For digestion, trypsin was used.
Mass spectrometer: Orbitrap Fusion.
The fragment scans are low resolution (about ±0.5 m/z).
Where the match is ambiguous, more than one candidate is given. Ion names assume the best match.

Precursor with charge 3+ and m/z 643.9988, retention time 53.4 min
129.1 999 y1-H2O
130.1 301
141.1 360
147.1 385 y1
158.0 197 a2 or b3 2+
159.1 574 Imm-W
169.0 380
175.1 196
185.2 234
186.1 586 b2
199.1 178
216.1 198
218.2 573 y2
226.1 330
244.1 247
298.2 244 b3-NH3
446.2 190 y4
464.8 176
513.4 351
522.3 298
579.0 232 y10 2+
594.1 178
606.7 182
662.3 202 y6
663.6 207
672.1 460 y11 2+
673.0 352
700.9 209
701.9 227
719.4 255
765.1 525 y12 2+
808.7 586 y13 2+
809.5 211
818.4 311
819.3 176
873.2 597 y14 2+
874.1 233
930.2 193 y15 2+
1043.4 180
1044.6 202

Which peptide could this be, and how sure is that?
ANESWWRPLKDTVEAK
Estimated probability: 0.99
Other contenders: nothing close

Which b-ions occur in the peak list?
b2.